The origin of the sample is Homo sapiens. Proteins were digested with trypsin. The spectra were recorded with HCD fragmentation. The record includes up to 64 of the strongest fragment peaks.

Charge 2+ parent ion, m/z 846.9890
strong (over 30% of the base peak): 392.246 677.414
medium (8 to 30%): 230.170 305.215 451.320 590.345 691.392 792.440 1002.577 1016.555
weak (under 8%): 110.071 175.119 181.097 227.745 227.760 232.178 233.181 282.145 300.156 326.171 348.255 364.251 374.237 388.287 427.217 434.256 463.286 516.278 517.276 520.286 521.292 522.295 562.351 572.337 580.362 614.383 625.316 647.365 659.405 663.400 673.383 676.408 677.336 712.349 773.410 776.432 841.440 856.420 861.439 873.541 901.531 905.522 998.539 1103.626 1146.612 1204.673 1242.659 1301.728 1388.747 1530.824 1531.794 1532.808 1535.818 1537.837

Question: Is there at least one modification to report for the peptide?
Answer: Yes, list a TMTpro tag on the N-terminus and a TMTpro tag on K10.

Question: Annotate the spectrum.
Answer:
y1 451.320
y2 580.362
y3 677.414
y4 792.440
y5 905.522
y6 1002.577
y7 1103.626
y8 1204.673
y9 1301.728
b1 392.246
b3 590.345
b4 691.392
b6 901.531
b7 1016.555
b9 1242.659
y3-H2O 659.405
b3-H2O 572.337
b4-H2O 673.383
b7-H2O 998.539
a1 364.251
a3 562.351
a4 663.400
a6 873.541
internal PTT-H2O 282.145
internal PTT 300.156
internal PID 326.171
internal TPID 427.217
internal PTTPID 625.316
cleaved tag 305.215

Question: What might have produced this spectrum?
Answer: [TMTpro]-SPTTPIDPEK[TMTpro]
Certainty: firm, 99%

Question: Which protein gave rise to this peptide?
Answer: Calmodulin-regulated spectrin-associated protein 2 (CAMSAP2, Q08AD1), residues 862 to 871.

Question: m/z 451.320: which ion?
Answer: Assignment for m/z 451.320: y1, i.e. the last residue (K), charge 1+.

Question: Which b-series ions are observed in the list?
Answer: b1, b3, b4, b6, b7 and b9.